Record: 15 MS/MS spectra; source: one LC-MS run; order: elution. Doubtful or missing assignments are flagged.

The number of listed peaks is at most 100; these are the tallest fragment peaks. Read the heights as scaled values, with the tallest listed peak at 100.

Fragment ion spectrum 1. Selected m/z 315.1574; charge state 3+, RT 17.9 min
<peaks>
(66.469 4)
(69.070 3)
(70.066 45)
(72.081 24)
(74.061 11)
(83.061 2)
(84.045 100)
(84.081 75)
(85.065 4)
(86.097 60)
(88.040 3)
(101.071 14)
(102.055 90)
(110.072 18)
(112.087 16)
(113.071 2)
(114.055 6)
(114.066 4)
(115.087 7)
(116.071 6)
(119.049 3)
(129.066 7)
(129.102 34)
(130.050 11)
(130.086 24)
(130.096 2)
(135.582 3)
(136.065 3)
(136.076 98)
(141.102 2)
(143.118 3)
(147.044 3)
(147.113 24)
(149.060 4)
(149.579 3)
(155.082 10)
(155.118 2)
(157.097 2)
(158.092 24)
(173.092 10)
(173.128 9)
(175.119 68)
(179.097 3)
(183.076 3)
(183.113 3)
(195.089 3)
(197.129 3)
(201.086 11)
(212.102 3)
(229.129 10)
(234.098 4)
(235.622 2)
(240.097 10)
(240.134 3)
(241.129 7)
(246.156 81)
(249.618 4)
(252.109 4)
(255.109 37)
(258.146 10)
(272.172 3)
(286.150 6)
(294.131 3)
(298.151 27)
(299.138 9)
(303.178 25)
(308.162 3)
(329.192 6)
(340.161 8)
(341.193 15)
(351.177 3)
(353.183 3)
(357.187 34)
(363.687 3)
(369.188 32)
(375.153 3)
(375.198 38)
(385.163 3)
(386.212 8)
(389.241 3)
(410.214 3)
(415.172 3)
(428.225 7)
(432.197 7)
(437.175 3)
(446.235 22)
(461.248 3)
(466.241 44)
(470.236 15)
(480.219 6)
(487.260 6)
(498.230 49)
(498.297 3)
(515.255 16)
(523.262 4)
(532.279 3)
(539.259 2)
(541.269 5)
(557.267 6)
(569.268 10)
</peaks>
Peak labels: [(84.045, "imm E-H2O"), (88.040, "imm D"), (102.055, "imm E"), (112.087, "imm R-NH3"), (114.055, "a1"), (149.579, "b2++"), (158.092, "y1-NH3"), (175.119, "y1"), (179.097, "y3-H2O++"), (229.129, "y2-NH3"), (246.156, "y2"), (249.618, "b4++"), (298.151, "b2"), (341.193, "a3"), (351.177, "b3-H2O"), (357.187, "y3-H2O"), (369.188, "b3"), (375.198, "y3"), (428.225, "y4-H2O"), (446.235, "y4"), (470.236, "a4"), (480.219, "b4-H2O"), (498.230, "b4"), (541.269, "a5"), (557.267, "y5-H2O"), (569.268, "b5")]
Top hit: (+26)-DRAEAEAR, 0.80

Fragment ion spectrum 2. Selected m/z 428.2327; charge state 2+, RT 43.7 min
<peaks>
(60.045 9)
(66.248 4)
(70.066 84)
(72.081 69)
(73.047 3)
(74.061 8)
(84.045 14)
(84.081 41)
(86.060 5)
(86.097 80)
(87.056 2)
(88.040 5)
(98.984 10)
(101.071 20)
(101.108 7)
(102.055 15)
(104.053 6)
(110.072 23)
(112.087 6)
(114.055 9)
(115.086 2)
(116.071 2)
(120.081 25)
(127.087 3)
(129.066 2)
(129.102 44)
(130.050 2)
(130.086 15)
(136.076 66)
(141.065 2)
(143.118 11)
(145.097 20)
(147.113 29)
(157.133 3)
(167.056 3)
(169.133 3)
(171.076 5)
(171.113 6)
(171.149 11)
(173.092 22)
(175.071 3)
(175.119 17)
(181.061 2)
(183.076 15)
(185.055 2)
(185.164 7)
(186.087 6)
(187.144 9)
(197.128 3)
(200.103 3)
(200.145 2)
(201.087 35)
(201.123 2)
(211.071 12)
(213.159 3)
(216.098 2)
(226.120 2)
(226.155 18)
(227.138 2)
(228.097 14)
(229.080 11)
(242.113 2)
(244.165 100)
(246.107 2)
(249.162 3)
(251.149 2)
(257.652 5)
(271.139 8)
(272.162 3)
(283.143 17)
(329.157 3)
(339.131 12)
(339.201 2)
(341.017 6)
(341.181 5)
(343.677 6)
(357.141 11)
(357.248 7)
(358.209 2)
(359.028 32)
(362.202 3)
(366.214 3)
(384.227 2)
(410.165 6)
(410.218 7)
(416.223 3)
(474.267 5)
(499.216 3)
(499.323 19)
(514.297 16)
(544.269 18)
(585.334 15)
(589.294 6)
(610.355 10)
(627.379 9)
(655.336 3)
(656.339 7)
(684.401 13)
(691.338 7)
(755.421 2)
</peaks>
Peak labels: [(60.045, "imm S"), (70.066, "imm P"), (84.045, "imm Q-NH3"), (84.081, "imm K-NH3"), (86.097, "imm L/I"), (88.040, "imm D"), (101.071, "imm Q"), (101.108, "imm K"), (114.055, "a1"), (129.102, "y1-H2O"), (130.086, "y1-NH3"), (147.113, "y1"), (201.087, "a2"), (211.071, "b2-H2O"), (226.155, "y2-H2O"), (227.138, "y2-NH3"), (229.080, "b2"), (244.165, "y2"), (271.139, "int. QAA"), (339.131, "b3-H2O"), (357.141, "b3"), (357.248, "y3"), (410.165, "b4-H2O"), (499.216, "b5"), (499.323, "y5"), (610.355, "y6-NH3"), (627.379, "y6"), (691.338, "b7-H2O")]
Top hit: (+26)-DSQAALPK, 0.85

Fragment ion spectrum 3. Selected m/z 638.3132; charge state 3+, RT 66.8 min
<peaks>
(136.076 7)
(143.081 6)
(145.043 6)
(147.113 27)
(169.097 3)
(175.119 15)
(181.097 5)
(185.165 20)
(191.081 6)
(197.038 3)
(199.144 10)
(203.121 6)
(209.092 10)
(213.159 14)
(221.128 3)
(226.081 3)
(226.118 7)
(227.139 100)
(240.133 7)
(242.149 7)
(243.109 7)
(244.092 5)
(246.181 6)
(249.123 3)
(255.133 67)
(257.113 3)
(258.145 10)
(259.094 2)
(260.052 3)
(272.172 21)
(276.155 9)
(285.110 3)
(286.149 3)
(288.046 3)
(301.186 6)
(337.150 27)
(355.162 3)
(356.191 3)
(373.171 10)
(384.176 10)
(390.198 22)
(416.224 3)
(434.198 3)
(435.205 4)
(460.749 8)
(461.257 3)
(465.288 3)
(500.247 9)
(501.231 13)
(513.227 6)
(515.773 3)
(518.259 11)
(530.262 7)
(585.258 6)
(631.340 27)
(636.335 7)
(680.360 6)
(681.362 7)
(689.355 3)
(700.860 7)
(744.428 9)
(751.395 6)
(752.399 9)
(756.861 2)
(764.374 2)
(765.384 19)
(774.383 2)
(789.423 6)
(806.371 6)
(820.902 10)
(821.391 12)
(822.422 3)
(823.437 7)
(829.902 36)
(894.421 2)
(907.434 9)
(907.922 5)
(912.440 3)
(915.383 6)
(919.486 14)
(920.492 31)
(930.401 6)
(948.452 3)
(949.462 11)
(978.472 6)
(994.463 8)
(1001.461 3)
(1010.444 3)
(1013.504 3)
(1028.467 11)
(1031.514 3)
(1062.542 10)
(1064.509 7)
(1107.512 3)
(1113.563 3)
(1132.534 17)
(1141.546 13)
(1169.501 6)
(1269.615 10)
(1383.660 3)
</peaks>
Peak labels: [(147.113, "y1"), (226.081, "int. NE-H2O"), (227.139, "a2"), (242.149, "int. QI"), (243.109, "int. NQ"), (244.092, "int. NE"), (255.133, "b2"), (258.145, "y2-H2O"), (259.094, "int. EE"), (276.155, "y2"), (286.149, "int. ER"), (356.191, "int. NQI"), (373.171, "y3-NH3"), (384.176, "b3"), (390.198, "y3"), (500.247, "y4-H2O"), (501.231, "y4-NH3"), (518.259, "y4"), (585.258, "b9++"), (631.340, "y5"), (636.335, "y10++"), (700.860, "y11++"), (744.428, "y6"), (756.861, "y12-NH3++"), (765.384, "y12++"), (820.902, "y13-H2O++"), (821.391, "y13-NH3++"), (829.902, "y13++"), (894.421, "y14++"), (1169.501, "b9")]
Top hit: (+26)-VEEEEERNQILQNEK, 0.75

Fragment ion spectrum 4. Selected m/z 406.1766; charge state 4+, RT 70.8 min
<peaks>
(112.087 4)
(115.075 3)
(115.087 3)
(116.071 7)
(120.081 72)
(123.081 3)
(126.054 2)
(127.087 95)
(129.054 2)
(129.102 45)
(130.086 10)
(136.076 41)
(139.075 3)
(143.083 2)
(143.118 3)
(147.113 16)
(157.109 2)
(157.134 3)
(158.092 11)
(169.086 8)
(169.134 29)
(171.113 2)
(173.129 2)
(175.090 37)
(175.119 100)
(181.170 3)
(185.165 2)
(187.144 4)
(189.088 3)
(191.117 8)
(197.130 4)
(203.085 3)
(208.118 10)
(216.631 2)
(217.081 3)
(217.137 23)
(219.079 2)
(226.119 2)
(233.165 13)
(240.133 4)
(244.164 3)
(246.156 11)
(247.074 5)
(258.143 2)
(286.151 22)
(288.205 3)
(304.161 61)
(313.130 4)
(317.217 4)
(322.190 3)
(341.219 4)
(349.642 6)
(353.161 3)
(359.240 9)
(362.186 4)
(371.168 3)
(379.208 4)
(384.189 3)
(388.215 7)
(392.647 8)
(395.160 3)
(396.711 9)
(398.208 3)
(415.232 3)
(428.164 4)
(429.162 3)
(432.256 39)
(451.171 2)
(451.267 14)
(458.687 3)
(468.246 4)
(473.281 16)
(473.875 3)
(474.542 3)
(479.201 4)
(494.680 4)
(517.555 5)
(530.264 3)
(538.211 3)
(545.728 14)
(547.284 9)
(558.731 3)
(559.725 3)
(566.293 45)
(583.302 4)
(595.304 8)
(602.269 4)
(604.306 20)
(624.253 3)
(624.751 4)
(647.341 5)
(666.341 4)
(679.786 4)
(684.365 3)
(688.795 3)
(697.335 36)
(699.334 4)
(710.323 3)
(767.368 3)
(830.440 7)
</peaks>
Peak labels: [(112.087, "imm R-NH3"), (136.076, "imm Y"), (157.109, "y1-H2O"), (158.092, "y1-NH3"), (175.090, "a2"), (175.119, "y1"), (203.085, "b2"), (208.118, "y3-NH3++"), (216.631, "y3++"), (286.151, "y2-H2O"), (304.161, "y2"), (384.189, "y6++"), (415.232, "y3-NH3"), (432.256, "y3"), (473.875, "y12+++"), (517.555, "y13+++"), (545.728, "y9++"), (547.284, "y4"), (602.269, "y10++"), (604.306, "y5"), (767.368, "y6")]
Top hit: AMDTLGVEYGDKER with a calcium ion in place of two protons (+37.947 Da) (unlocalised), 0.90

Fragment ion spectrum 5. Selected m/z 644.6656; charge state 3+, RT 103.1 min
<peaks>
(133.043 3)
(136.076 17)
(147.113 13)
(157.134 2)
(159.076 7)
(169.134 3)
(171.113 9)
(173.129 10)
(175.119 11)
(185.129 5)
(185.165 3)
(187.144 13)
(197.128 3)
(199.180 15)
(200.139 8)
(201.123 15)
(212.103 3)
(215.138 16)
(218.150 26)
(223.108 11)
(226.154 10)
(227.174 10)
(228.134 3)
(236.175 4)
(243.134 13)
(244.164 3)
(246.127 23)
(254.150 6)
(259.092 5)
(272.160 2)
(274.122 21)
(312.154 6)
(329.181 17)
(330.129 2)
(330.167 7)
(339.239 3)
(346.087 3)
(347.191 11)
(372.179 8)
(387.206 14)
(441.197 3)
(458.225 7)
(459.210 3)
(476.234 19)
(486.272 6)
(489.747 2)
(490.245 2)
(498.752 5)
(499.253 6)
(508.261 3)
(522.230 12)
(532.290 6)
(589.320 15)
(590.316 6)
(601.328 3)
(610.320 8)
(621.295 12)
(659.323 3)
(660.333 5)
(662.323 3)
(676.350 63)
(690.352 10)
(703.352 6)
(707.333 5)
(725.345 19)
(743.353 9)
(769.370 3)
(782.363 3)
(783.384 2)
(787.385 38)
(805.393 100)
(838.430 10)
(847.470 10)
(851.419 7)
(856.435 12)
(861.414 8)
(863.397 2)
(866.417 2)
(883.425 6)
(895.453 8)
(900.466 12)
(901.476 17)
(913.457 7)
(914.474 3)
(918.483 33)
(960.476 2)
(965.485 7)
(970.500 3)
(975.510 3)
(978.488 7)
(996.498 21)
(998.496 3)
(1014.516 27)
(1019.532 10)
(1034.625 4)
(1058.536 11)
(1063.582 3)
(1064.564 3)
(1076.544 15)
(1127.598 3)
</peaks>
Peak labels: [(147.113, "y1"), (159.076, "int. GT"), (171.113, "b1"), (187.144, "int. TI-CO"), (197.128, "int. TI-H2O"), (200.139, "y2-H2O"), (201.123, "y2-NH3"), (215.138, "int. TI"), (218.150, "y2"), (243.134, "int. IE"), (254.150, "int. LGT-H2O"), (259.092, "int. EE"), (272.160, "int. LGT"), (329.181, "y3-H2O"), (330.129, "int. VDD"), (330.167, "y3-NH3"), (346.087, "int. DDD"), (347.191, "y3"), (372.179, "b6++"), (458.225, "y4-H2O"), (459.210, "y4-NH3"), (476.234, "y4"), (498.752, "b9-H2O++"), (499.253, "b9-NH3++"), (589.320, "y5"), (610.320, "b5-H2O"), (659.323, "y6-NH3"), (676.350, "y6"), (725.345, "b6-H2O"), (743.353, "b6"), (787.385, "y7-H2O"), (805.393, "y7"), (838.430, "b7-H2O"), (856.435, "b7"), (895.453, "b8-H2O"), (900.466, "y8-H2O"), (913.457, "b8"), (918.483, "y8"), (996.498, "b9-H2O"), (1014.516, "b9"), (1019.532, "y9"), (1058.536, "y10-H2O"), (1076.544, "y10"), (1127.598, "b10")]
Top hit: (ac)-KKVDDDLGTIESLEEAK, 0.90

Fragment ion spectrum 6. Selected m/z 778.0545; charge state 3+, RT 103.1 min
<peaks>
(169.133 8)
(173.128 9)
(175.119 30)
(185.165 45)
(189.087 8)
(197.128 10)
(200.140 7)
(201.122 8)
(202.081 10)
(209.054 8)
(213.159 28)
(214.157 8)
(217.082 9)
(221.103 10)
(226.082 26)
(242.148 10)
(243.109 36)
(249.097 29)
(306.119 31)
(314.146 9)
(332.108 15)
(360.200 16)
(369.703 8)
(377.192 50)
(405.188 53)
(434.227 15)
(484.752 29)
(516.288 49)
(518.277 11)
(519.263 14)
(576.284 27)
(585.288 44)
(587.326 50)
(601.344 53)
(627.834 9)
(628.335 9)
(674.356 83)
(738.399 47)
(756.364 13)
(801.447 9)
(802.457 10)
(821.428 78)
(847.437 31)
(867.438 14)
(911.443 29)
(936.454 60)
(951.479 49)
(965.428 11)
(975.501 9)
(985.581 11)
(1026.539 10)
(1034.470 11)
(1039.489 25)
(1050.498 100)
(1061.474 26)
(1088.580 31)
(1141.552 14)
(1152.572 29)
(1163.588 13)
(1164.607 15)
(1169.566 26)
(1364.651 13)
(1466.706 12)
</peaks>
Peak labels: [(175.119, "y1"), (189.087, "int. TS"), (202.081, "int. SN"), (360.200, "y3"), (369.703, "b6++"), (434.227, "b7++"), (484.752, "b8++"), (516.288, "y5"), (519.263, "b9-H2O++"), (576.284, "b10-H2O++"), (585.288, "b10++"), (587.326, "y6"), (601.344, "b5"), (674.356, "y7"), (738.399, "b6"), (756.364, "b13++"), (821.428, "y8"), (867.438, "b7"), (936.454, "y9"), (951.479, "b8-NH3"), (1050.498, "y10"), (1163.588, "y11"), (1169.566, "b10"), (1364.651, "y13")]
Top hit: (+26)-RLTGFHETSNINDFSAGVANR, 0.85

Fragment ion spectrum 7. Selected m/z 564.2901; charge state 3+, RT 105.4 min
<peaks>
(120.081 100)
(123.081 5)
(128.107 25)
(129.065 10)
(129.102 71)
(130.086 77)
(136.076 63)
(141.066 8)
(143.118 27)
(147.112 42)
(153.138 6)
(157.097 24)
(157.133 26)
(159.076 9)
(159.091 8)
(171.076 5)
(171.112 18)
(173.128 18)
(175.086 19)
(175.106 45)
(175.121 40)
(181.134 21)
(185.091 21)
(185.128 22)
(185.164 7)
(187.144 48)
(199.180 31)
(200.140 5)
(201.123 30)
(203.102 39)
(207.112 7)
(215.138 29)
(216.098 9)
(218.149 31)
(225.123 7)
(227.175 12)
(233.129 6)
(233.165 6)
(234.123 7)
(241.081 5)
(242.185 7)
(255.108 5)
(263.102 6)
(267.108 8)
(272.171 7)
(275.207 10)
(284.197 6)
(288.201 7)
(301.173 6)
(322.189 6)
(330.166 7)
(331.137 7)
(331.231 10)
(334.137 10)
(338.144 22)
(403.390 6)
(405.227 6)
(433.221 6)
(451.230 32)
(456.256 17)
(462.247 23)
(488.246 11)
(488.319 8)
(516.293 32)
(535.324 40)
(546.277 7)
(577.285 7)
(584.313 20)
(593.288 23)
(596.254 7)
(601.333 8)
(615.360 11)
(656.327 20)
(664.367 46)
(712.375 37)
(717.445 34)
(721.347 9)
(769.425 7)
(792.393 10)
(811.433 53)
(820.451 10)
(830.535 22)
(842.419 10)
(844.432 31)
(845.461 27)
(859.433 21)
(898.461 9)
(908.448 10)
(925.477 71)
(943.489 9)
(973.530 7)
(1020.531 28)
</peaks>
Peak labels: [(175.121, "y1"), (405.227, "y3"), (462.247, "y4"), (593.288, "y5"), (656.327, "b5"), (721.347, "y6"), (769.425, "b6"), (792.393, "y7"), (898.461, "b7")]
Top hit: ERIQELEAQMGVMR at M+1, 0.75

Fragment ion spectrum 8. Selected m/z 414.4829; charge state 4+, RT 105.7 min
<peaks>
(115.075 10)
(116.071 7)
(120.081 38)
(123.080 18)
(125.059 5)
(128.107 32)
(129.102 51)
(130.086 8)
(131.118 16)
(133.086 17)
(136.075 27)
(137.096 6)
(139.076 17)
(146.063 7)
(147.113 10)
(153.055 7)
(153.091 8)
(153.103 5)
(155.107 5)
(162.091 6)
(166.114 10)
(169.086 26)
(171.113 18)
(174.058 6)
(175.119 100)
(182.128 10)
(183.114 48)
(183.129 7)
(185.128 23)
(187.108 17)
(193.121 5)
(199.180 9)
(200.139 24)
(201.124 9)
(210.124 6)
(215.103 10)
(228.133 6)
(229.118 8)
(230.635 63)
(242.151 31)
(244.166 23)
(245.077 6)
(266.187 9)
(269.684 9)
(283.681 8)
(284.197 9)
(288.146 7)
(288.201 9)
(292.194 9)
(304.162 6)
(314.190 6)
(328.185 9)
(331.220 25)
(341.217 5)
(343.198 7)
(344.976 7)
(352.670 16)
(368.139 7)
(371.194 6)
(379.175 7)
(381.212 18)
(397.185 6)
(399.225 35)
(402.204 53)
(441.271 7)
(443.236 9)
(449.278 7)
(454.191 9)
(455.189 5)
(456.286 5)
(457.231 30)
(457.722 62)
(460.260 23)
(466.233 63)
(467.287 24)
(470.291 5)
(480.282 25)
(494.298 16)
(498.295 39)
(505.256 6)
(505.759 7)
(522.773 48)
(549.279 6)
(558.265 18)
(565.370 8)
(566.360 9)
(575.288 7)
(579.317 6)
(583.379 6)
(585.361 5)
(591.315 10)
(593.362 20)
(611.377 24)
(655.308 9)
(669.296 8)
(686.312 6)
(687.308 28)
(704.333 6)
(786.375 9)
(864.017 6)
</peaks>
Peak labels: [(128.107, "a1"), (166.114, "y2++"), (175.119, "y1"), (187.108, "int. DV-CO"), (200.139, "int. QV-CO"), (201.124, "int. VE-CO"), (215.103, "int. DV"), (228.133, "int. QV"), (229.118, "int. VE"), (230.635, "y3++"), (242.151, "int. LQ"), (245.077, "int. ED"), (266.187, "b2-H2O"), (284.197, "b2"), (288.146, "y4++"), (314.190, "y2-NH3"), (328.185, "int. DVL"), (331.220, "y2"), (341.217, "int. LQV"), (343.198, "int. KDV"), (352.670, "y5++"), (381.212, "b3-H2O"), (399.225, "b3"), (402.204, "y6++"), (441.271, "int. DVLL"), (443.236, "y3-NH3"), (457.231, "y7-H2O++"), (457.722, "y7-NH3++"), (460.260, "y3"), (466.233, "y7++"), (480.282, "b4-H2O"), (498.295, "b4"), (522.773, "y8++"), (558.265, "y4-NH3"), (575.288, "y4"), (579.317, "y9++"), (583.379, "a5"), (593.362, "b5-H2O"), (611.377, "b5"), (687.308, "y5-NH3"), (704.333, "y5"), (786.375, "y6-NH3")]
Top hit: (ac)-LKDVLLQVEDERR, 0.85

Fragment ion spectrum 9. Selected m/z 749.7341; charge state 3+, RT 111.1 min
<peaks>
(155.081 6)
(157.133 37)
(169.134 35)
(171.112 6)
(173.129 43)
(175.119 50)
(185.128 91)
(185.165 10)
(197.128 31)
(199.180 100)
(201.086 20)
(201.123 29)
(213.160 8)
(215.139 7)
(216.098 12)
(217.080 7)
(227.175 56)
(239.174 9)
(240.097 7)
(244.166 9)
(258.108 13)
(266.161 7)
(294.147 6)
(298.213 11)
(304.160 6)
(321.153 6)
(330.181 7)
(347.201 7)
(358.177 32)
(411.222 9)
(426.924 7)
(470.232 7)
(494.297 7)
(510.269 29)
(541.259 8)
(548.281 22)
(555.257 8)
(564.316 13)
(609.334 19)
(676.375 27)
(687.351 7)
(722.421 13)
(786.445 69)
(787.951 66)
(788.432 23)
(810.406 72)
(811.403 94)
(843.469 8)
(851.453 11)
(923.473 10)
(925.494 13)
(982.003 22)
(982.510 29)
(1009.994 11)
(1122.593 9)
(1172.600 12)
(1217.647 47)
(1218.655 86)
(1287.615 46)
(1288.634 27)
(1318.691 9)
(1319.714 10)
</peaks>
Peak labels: [(157.133, "a2"), (175.119, "y1"), (185.128, "b2"), (330.181, "y3-NH3"), (347.201, "y3"), (411.222, "int. PVVD"), (510.269, "y4"), (548.281, "int. PVVDH"), (609.334, "y5"), (676.375, "int. PVVDHK"), (722.421, "y6"), (851.453, "y7"), (982.003, "y17++"), (982.510, "y17++ 13C"), (1172.600, "y10"), (1287.615, "y11")]
Top hit: LAVPVVDHKN(deam)GTYELVYTAR at M+1, 0.90

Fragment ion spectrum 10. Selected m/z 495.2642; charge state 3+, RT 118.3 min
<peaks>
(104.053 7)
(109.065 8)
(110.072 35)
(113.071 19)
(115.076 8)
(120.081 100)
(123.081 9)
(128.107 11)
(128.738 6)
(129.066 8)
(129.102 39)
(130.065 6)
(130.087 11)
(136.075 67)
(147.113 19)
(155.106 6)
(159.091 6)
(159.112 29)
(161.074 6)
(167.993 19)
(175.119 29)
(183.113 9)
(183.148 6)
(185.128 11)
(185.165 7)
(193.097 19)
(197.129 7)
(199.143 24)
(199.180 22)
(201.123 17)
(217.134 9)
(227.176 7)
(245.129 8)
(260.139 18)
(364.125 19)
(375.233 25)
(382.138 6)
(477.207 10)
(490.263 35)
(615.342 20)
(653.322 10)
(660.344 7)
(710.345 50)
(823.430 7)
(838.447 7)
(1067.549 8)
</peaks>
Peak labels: [(120.081, "imm F"), (136.075, "imm Y"), (159.091, "imm W"), (175.119, "y1"), (183.113, "int. SL-H2O"), (201.123, "int. SL"), (217.134, "int. PF-CO"), (245.129, "int. PF"), (260.139, "a2"), (375.233, "y3"), (490.263, "y4"), (653.322, "y5"), (660.344, "b5"), (710.345, "y6"), (823.430, "y7"), (1067.549, "y9")]
Top hit: TWKPFIGYDSLR at M+1, 0.99

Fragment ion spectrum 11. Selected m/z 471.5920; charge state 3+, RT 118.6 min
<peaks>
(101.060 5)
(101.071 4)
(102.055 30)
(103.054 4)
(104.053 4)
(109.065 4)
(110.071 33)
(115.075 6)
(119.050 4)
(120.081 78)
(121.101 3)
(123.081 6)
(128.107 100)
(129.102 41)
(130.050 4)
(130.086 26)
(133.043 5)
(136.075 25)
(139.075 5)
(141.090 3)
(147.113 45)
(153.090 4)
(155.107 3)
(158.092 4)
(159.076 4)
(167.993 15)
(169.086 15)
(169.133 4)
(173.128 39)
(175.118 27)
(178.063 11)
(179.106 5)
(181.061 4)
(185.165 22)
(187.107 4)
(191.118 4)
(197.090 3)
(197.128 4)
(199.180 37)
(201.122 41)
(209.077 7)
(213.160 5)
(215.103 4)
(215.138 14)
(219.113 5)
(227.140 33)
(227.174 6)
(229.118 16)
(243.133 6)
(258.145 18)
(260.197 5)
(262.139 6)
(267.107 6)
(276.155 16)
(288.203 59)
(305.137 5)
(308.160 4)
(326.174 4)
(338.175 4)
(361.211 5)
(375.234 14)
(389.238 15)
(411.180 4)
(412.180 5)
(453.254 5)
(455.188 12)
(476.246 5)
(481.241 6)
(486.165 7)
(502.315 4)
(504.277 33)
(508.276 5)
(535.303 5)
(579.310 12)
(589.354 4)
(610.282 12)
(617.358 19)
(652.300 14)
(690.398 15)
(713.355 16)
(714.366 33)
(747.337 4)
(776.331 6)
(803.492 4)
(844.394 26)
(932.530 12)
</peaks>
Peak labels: [(102.055, "imm E"), (110.071, "imm H"), (128.107, "a1"), (129.102, "y1-H2O"), (130.086, "y1-NH3"), (147.113, "y1"), (215.138, "a2"), (243.133, "b2"), (258.145, "y2-H2O"), (276.155, "y2"), (326.174, "b3-H2O"), (389.238, "y3"), (455.188, "int. STHE"), (481.241, "b4"), (502.315, "y4"), (535.303, "y9++"), (589.354, "y5"), (610.282, "b5"), (690.398, "y6"), (803.492, "y7"), (932.530, "y8")]
Top hit: (ac)-LSTHELTSLLEK, 0.85

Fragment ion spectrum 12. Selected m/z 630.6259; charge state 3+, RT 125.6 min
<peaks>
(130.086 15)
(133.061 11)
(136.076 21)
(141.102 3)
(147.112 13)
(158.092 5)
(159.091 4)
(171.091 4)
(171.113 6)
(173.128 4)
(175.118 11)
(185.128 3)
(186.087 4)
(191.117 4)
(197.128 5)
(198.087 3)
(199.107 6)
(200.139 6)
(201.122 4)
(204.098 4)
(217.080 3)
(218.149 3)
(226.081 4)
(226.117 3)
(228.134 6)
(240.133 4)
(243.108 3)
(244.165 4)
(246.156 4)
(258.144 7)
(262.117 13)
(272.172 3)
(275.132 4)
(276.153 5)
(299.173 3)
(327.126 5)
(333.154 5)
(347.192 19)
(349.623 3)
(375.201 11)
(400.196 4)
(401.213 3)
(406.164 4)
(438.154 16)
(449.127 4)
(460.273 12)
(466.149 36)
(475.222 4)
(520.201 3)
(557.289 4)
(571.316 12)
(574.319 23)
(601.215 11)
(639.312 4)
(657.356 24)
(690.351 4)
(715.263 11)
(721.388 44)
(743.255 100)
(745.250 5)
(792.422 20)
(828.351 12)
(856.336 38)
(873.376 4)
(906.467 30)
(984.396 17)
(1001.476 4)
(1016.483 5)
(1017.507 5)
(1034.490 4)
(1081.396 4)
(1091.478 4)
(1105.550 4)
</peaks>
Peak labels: none
Top hit: none found

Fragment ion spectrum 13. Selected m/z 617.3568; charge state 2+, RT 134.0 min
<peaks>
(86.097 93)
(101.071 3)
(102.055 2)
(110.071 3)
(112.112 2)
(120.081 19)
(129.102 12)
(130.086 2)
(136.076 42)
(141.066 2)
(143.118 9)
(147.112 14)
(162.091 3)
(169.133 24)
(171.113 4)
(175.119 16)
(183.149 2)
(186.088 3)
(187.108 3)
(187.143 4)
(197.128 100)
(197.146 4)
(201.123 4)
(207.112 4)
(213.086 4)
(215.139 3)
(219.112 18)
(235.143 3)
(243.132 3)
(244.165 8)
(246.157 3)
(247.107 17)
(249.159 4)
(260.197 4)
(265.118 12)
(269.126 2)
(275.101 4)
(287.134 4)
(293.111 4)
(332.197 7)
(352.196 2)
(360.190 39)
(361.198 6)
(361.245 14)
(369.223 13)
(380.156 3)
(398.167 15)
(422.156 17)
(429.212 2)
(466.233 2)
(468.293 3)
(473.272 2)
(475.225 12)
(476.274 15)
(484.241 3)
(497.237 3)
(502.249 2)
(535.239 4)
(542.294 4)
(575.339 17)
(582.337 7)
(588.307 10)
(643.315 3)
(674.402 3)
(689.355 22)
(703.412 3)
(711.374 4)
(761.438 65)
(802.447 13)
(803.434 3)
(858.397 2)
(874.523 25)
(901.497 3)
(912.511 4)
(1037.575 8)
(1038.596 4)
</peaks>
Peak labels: [(86.097, "imm L/I"), (112.112, "a1"), (129.102, "y1-H2O"), (130.086, "y1-NH3"), (136.076, "imm Y"), (147.112, "y1"), (169.133, "a2"), (187.108, "int. SV"), (187.143, "int. TL-CO"), (197.128, "b2"), (201.123, "int. IS"), (215.139, "int. TL"), (260.197, "y2"), (332.197, "a3"), (360.190, "b3"), (361.245, "y3"), (473.272, "b4"), (476.274, "y4"), (542.294, "b5-H2O"), (575.339, "y5"), (674.402, "y6"), (761.438, "y7"), (874.523, "y8"), (1037.575, "y9")]
Top hit: (+26)-LGYISVVDTLK, 0.90

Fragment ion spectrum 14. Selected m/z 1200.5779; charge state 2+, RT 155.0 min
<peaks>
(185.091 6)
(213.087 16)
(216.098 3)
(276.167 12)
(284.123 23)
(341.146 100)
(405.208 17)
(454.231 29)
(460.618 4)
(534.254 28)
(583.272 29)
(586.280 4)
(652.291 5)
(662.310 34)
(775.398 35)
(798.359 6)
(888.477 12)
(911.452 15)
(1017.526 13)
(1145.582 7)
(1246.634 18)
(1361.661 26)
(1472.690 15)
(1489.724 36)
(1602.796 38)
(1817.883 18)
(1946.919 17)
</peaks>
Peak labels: [(185.091, "a2"), (213.087, "b2"), (216.098, "int. SQ"), (276.167, "y2"), (284.123, "b3"), (341.146, "b4"), (405.208, "y3"), (454.231, "b5"), (534.254, "y4"), (583.272, "b6"), (652.291, "b7-H2O"), (662.310, "y5"), (775.398, "y6"), (798.359, "b8"), (888.477, "y7"), (911.452, "b9"), (1017.526, "y8"), (1145.582, "y9"), (1246.634, "y10"), (1361.661, "y11"), (1472.690, "y12-NH3"), (1489.724, "y12"), (1602.796, "y13"), (1817.883, "y15"), (1946.919, "y16")]
Top hit: (+26)-DAAGLESQLQDTQELLQEETR, 0.90

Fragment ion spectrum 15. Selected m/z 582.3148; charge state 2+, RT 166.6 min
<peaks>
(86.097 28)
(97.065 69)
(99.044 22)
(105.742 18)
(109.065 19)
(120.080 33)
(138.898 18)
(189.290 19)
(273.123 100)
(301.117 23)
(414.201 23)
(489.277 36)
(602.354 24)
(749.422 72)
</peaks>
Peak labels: [(120.080, "imm F"), (414.201, "b4"), (602.354, "y5"), (749.422, "y6")]
Top hit: QEGVFAKEVR at M+1, 0.60

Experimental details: Organism: Mus musculus. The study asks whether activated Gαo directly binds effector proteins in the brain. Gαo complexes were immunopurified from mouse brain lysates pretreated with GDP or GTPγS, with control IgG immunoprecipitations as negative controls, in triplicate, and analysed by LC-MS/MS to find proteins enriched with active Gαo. Sample conditions: material: whole brain lysate immunoprecipitate; treatment: anti-Gαo IP, GTPγS; dose: 100 µM nucleotide; extract: gel plug in-gel tryptic digest. The proteins underwent trypsin digestion. Analysis was carried out on Q Exactive Plus.